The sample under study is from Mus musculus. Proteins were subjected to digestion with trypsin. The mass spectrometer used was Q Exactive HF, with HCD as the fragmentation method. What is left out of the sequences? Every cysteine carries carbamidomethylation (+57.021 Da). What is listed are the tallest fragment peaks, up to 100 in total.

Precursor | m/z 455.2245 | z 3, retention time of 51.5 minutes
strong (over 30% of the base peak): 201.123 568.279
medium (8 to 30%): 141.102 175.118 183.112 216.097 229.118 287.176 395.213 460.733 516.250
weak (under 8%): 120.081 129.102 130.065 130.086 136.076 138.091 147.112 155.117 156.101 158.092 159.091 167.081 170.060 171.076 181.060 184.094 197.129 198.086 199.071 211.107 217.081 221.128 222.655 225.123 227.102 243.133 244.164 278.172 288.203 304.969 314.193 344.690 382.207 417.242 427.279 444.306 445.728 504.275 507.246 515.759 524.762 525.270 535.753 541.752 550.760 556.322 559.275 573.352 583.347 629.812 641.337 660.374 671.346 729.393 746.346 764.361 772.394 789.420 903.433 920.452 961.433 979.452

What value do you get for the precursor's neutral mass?
The m/z less the proton mass (1.00728), all multiplied by 3, is 1362.652 Da.

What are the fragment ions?
y1 +R 175.118
y3 +LR 444.306
y3(2+) 222.655
y4(2+) +E 287.176
y5(2+) +D 344.690
y6 +T 789.420
y6(2+) 395.213
y7 +M 920.452
y7(2+) 460.733
y8(2+) +Q 524.762
y9(2+) +S 568.279
b2 +DL 229.118
y1-17 158.092
y2-17 314.193
y3-17 427.279
y4-17 556.322
y4-18(2+) 278.172
y5-17 671.346
y6-17 772.394
y7-17 903.433
y8-18(2+) 515.759
y8-17(2+) 516.250
y9-18(2+) 559.275
b2-18 211.107
a2 201.123
SQ-18 internal 198.086
TD-18 internal 199.071
SQ internal 216.097
TD internal 217.081
EL-18 internal 225.123
EL internal 243.133

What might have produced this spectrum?
1) DLSQMTDELRR (confidence 0.99)

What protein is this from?
N-alpha-acetyltransferase 11 (Naa11, Q3UX61), residues 150 to 160.

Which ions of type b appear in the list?
b2.